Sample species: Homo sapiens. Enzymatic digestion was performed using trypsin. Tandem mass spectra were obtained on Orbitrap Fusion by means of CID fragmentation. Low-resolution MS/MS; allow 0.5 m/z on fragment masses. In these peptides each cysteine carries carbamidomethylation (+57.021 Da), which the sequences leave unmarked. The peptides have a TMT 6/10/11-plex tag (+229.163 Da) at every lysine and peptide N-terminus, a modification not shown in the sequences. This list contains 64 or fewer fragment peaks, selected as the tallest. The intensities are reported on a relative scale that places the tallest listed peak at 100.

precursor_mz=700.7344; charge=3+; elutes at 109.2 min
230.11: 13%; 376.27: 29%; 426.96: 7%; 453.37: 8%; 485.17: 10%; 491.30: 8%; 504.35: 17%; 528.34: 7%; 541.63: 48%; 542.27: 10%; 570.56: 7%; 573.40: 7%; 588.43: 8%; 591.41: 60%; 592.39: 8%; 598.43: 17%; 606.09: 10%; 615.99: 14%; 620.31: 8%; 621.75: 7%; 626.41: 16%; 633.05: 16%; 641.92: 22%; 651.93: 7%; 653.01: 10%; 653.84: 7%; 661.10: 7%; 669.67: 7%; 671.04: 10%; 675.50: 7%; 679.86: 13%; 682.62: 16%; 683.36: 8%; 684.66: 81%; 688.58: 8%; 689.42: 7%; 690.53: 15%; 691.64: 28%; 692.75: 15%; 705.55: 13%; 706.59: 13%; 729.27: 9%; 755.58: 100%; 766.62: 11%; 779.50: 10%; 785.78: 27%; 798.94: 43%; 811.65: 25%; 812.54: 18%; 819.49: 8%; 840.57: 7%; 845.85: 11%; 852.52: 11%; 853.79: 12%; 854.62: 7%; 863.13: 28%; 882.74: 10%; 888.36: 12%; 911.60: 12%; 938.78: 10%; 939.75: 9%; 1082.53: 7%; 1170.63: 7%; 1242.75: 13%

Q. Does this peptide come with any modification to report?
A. Nope.

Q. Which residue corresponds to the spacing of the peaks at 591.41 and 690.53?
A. For a gap of 99.12, the match is valine (V), with residue mass 99.07.

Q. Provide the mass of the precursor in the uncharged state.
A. Subtract 1.00728 from the m/z and multiply the result by 3: 2099.181 Da.

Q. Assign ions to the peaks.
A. 376.27: y1, 504.35: y2, 591.41: y3, 690.53: y4, 453.37: y6^2, 626.41: b3, 1082.53: b7, 541.63: b7^2, 641.92: b9^2, 755.58: b11^2, 798.94: b12^2, 863.13: b13^2, 573.40: y3-H2O, 633.05: b9-H2O^2, 598.43: b8^2 or a3, 592.39: y3 13C

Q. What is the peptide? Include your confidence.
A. VCHTELLLSQVSQK [99%]

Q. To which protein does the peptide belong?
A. Hamartin (TSC1, Q92574), residues 821 to 834.